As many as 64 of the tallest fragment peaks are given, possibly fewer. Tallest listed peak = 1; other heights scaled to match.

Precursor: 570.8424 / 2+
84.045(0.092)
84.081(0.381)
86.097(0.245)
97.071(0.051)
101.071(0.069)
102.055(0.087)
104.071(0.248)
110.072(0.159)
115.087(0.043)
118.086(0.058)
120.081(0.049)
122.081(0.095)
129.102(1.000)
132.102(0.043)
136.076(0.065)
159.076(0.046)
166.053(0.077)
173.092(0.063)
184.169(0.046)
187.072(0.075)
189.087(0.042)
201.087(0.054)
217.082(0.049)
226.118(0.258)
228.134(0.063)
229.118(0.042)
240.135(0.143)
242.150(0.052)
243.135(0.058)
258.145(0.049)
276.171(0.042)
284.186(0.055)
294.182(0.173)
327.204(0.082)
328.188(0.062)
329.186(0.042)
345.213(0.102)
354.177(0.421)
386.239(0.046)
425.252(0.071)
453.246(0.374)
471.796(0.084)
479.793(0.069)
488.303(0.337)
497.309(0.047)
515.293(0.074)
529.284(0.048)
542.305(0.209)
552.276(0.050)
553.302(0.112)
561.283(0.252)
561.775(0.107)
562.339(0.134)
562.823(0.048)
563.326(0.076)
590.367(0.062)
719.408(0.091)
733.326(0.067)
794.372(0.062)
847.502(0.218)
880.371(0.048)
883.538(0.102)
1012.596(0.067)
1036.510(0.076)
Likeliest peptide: KEKSVFKKF - 99%
Modifications: none
Formula: C55H89N13O13
Matched intensity: 25%
Bonds covered: 5 of 8
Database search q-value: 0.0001
Labelled peaks:
84.045(0.092) = E-18 immonium
84.081(0.381) = K-17 immonium
86.097(0.245) = n/a
97.071(0.051) = n/a
101.071(0.069) = n/a
102.055(0.087) = E immonium
104.071(0.248) = n/a
110.072(0.159) = n/a
115.087(0.043) = n/a
118.086(0.058) = n/a
120.081(0.049) = F immonium
122.081(0.095) = n/a
129.102(1.000) = n/a
132.102(0.043) = n/a
136.076(0.065) = n/a
159.076(0.046) = n/a
166.053(0.077) = n/a
173.092(0.063) = n/a
184.169(0.046) = n/a
187.072(0.075) = n/a
189.087(0.042) = n/a
201.087(0.054) = n/a
217.082(0.049) = n/a
226.118(0.258) = n/a
228.134(0.063) = b4-18^2
229.118(0.042) = n/a
240.135(0.143) = b2-18
242.150(0.052) = n/a
243.135(0.058) = n/a
258.145(0.049) = b2
276.171(0.042) = y2-18
284.186(0.055) = n/a
294.182(0.173) = y2
327.204(0.082) = n/a
328.188(0.062) = n/a
329.186(0.042) = n/a
345.213(0.102) = n/a
354.177(0.421) = n/a
386.239(0.046) = b3
425.252(0.071) = n/a
453.246(0.374) = n/a
471.796(0.084) = n/a
479.793(0.069) = b8-17^2
488.303(0.337) = b8^2
497.309(0.047) = n/a
515.293(0.074) = n/a
529.284(0.048) = n/a
542.305(0.209) = n/a
552.276(0.050) = n/a
553.302(0.112) = n/a
561.283(0.252) = n/a
561.775(0.107) = n/a
562.339(0.134) = n/a
562.823(0.048) = n/a
563.326(0.076) = n/a
590.367(0.062) = n/a
719.408(0.091) = b6
733.326(0.067) = n/a
794.372(0.062) = n/a
847.502(0.218) = b7
880.371(0.048) = n/a
883.538(0.102) = y7
1012.596(0.067) = n/a
1036.510(0.076) = n/a

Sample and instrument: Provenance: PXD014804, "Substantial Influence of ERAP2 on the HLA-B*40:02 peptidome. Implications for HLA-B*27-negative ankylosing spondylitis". This sample is of Homo sapiens origin. Conditions of this sample: strain: HMy2.C1R transfected with HLA-B*40:02; material: B lymphoblastoid cells; extract: HLA class I-bound peptides (W6/32 immunoaffinity, acid elution). No protease digestion was performed before the peptides were measured. Acquired on Q Exactive with HCD.